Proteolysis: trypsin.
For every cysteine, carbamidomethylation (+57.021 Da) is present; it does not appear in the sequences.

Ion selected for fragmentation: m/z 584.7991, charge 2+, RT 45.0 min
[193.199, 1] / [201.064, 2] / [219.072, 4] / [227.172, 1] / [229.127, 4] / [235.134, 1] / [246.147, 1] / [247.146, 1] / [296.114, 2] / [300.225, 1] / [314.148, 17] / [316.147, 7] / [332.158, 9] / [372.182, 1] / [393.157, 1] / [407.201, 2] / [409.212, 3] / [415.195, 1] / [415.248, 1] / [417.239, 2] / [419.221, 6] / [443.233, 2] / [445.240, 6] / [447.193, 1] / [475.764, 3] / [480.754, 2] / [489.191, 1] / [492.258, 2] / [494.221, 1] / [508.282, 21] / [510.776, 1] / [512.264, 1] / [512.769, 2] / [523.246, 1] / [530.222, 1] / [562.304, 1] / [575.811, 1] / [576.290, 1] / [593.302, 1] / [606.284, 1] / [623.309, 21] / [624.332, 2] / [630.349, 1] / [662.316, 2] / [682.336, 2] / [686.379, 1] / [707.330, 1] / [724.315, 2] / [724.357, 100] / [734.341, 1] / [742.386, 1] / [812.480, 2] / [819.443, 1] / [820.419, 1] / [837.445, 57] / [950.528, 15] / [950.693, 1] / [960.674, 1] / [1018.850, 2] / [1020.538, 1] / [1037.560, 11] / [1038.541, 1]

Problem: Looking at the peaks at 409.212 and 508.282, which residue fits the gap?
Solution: It works out to 99.070, which fits valine (V) (residue mass 99.068).

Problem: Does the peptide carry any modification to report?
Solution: Negative.

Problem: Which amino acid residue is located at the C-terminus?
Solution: R (arginine).

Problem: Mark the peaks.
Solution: [(409.212, "y3 +YAR"), (508.282, "y4 +V"), (623.309, "y5 +D"), (724.357, "y6 +T"), (837.445, "y7 +I"), (419.221, "y7++"), (950.528, "y8 +I"), (475.764, "y8++"), (1037.560, "y9 +S"), (332.158, "b3 +MSI"), (445.240, "b4 +I"), (229.127, "y2-NH3"), (606.284, "y5-NH3"), (707.330, "y6-NH3"), (819.443, "y7-H2O"), (820.419, "y7-NH3"), (1020.538, "y9-NH3"), (510.776, "y9-NH3++"), (201.064, "b2-H2O"), (314.148, "b3-H2O"), (742.386, "b7-H2O"), (575.811, "parent-H2O++"), (576.290, "parent-NH3++"), (227.172, "int II"), (316.147, "int TDV"), (415.248, "int SIIT")]

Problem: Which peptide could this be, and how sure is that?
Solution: {"MSIITDVYAR": "99%"}

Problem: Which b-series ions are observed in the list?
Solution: b3 and b4.

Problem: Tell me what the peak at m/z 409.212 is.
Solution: Ion y3 is the peak at m/z 409.212: the last 3 residues (YAR), charge 1+.

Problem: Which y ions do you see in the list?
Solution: y3, y4, y5, y6, y7, y8 and y9.